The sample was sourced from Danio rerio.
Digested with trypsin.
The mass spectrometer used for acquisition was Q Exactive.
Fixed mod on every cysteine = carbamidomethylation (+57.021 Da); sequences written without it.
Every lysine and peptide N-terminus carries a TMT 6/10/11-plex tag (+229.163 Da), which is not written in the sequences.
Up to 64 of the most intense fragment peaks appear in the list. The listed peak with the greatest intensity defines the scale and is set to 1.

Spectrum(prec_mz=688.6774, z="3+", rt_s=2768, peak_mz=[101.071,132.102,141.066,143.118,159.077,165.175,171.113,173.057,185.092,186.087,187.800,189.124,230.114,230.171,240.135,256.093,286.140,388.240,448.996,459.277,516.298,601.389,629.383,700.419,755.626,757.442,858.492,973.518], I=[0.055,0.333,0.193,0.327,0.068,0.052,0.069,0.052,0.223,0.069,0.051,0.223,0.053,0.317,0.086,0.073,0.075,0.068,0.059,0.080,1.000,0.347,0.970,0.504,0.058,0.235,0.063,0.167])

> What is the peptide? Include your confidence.
1) GTAGLAGTDGETTTQGLDGL 99%

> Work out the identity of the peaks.
imm Q = 101.071, y1 = 132.102, internal GT-H2O = 141.066, internal GT = 159.077, y2-H2O = 171.113, internal DG = 173.057, internal QG = 186.087, y2 = 189.124, internal TQ = 230.114, cleaved tag = 230.171, y3-H2O = 286.140, b2 = 388.240, b3 = 459.277, b4 = 516.298, a5 = 601.389, b5 = 629.383, b6 = 700.419, b7 = 757.442, b8 = 858.492, b9 = 973.518

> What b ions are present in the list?
b2, b3, b4, b5, b6, b7, b8 and b9.

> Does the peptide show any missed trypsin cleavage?
Count: 0.

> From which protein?
Fructose-bisphosphate aldolase B (aldob, Q8JH71), residues 112 to 131.